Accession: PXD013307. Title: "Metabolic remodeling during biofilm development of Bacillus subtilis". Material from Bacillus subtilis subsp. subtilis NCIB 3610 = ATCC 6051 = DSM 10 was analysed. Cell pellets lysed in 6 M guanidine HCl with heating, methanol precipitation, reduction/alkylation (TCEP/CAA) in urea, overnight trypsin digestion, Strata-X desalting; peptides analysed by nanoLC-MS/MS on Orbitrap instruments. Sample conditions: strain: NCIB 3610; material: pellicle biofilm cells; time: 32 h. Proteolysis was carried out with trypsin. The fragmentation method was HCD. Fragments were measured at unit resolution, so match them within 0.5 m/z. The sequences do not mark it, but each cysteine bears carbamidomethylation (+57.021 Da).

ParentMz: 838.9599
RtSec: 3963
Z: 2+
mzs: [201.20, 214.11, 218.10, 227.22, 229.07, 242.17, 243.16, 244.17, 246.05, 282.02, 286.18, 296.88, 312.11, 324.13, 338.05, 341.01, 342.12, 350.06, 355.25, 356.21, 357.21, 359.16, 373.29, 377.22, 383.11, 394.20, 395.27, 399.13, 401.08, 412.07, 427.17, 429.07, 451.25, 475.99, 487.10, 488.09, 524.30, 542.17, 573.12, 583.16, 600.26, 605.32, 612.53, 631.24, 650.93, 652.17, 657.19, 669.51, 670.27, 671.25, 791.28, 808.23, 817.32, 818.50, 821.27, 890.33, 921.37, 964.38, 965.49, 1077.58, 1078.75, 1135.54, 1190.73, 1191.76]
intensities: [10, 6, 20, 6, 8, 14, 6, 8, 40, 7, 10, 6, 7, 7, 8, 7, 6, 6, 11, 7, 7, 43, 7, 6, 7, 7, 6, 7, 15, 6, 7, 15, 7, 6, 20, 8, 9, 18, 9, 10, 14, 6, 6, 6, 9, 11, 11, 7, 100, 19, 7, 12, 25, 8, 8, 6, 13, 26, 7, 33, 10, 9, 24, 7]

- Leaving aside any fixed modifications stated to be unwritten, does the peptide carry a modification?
  None to report.

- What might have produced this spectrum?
  NMLQIIFFPPSIEK, very strong, 99%

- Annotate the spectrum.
  573.12 y_5, 670.27 y_6, 817.32 y_7, 964.38 y_8, 1077.58 y_9, 1190.73 y_10, 246.05 b_2, 359.16 b_3, 487.10 b_4, 600.26 b_5, 652.17 y_6-H2O, 650.93 y_11-H2O++, 229.07 b_2-NH3, 341.01 b_3-H2O, 583.16 b_5-NH3, 218.10 a_2, 488.09 b_4 iso1, 671.25 y_6 iso1, 818.50 y_7 iso1, 965.49 y_8 iso1, 1078.75 y_9 iso1, 1191.76 y_10 iso1

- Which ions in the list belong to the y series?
  y5, y6, y7, y8, y9 and y10.

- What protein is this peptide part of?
  Uncharacterized protein YhzB (yhzB, O31588), residues 166 to 179.

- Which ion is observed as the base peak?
  m/z: 670.27 | Ion: y_6 | Description: the last 6 residues (PPSIEK), charge 1+